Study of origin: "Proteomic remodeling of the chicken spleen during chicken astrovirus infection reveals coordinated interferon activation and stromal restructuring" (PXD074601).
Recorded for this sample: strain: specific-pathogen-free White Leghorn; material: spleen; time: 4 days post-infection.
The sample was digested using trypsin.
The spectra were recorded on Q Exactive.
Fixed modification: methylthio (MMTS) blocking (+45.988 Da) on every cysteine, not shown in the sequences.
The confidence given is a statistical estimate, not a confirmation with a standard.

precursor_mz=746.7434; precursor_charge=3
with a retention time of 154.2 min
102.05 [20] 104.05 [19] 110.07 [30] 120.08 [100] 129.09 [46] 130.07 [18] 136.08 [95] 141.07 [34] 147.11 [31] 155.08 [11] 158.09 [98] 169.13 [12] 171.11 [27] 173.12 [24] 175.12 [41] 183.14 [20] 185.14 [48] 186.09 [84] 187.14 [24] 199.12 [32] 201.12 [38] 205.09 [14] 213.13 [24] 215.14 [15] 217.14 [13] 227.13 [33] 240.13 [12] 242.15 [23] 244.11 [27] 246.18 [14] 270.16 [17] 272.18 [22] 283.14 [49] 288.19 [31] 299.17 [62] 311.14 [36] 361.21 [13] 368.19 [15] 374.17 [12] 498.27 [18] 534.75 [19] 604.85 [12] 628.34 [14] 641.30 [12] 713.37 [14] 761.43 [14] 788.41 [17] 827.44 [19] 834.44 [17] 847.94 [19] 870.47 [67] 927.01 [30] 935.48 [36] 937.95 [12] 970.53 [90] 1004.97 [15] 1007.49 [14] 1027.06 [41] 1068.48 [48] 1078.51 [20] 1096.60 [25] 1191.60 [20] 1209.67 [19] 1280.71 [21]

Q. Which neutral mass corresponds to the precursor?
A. Using (m/z − 1.00728) × 3, the mass is 2237.208 Da.

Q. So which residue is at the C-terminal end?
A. The residue is lysine (K).

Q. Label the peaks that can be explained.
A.
102.05  E immonium
104.05  M immonium
110.07  H immonium
147.11  y1+
158.09  a2+
186.09  b2+
246.18  y2+
299.17  b3+
361.21  y3+
368.19  b4-H2O+
498.27  y4+
761.43  y13++
870.47  y15++
927.01  y16++
970.53  y17++
1027.06  y18++
1096.60  y9+
1209.67  y10+
1280.71  y11+

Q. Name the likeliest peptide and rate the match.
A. NALSLSMLQALKEDLLHDVK
Reliability: 99%